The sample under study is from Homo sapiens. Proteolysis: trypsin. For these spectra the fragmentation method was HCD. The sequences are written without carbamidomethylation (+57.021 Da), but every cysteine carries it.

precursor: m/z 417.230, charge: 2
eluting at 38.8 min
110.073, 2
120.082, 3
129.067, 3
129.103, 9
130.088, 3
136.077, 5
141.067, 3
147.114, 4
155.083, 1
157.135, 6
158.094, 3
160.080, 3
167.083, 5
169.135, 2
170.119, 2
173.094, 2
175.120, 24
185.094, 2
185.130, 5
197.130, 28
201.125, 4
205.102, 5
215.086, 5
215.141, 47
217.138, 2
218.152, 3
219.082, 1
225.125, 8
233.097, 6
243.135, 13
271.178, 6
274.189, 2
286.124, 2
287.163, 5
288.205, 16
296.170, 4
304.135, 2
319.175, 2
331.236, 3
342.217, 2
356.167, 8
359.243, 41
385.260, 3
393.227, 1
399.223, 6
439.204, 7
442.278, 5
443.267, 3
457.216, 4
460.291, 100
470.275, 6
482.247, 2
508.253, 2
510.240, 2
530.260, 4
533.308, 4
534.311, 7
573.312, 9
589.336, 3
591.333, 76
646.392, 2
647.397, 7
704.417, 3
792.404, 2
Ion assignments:
| m/z | ion |
|---|---|
| 175.120 | y1 +R |
| 288.205 | y2 +L |
| 359.243 | y3 +A |
| 460.291 | y4 +T |
| 591.333 | y5 +M |
| 296.170 | y5^2+ |
| 704.417 | y6 +L |
| 243.135 | b2 +EL |
| 158.094 | y1-NH3 |
| 271.178 | y2-NH3 |
| 342.217 | y3-NH3 |
| 442.278 | y4-H2O |
| 443.267 | y4-NH3 |
| 287.163 | y5-H2O^2+ |
| 225.125 | b2-H2O |
| 356.167 | b3-H2O |
| 457.216 | b4-H2O |
| 215.141 | a2 |
| 155.083 | internal-TA-H2O |
| 157.135 | internal-AL-CO |
| 173.094 | internal-TA |
| 185.130 | internal-AL |
| 205.102 | internal-MT-CO |
| 215.086 | internal-MT-H2O |
| 233.097 | internal-MT |
| 286.124 | internal-MTA-H2O |
| 304.135 | internal-MTA |
Call: ELMTALR
Confidence in the match: highly likely, 90%
Modifications: none
Molecular formula: C35H64N10O11S
Monoisotopic mass: 832.4477 Da
Share of listed intensity explained: 72%
Order taken from the database: none